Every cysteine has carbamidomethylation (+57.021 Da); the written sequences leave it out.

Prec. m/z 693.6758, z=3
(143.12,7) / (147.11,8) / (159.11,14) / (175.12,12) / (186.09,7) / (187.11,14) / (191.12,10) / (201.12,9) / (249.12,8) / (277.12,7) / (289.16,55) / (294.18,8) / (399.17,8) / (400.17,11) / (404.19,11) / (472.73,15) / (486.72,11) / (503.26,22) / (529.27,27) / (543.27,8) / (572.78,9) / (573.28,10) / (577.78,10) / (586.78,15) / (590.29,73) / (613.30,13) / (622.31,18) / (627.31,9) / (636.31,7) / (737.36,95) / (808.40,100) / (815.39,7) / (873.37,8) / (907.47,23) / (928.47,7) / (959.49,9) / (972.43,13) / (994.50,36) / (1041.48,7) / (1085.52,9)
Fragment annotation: 159.11 [internal-SV-28], 175.12 [y1], 187.11 [internal-SV], 201.12 [internal-LS], 249.12 [a2], 277.12 [b2], 289.16 [y2], 404.19 [y3], 486.72 [b8^2], 503.26 [y4], 543.27 [b9^2], 577.78 [b10-18^2], 586.78 [b10^2], 590.29 [y5], 627.31 [b11-18^2], 636.31 [b11^2], 737.36 [y6], 808.40 [y7], 873.37 [b7], 907.47 [y8], 994.50 [y9], 1085.52 [b9]
Potential peptides: {"FEDHTKDVLSVAFSVDNR": "high, 99%"}
Formula: C91H139N25O31; Theoretical neutral mass: 2078.0069 Da; Explained intensity: 74%; Bonds covered: 12 of 17; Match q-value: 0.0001; From protein: Small ribosomal subunit protein RACK1 (PSYICH_LOCUS9786, A0A9P0D1D7); Protein positions: 101-118; Species: Psylliodes chrysocephalus; Measured neutral mass: 2078.006 Da; Residues the ladder does not order: F1-E2, D3-D7

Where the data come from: The sample was taken from Psylliodes chrysocephalus. The sample: material: whole body, adult females (pool of 4). The proteins were cleaved with trypsin. Recorded with HCD fragmentation (instrument: Q Exactive).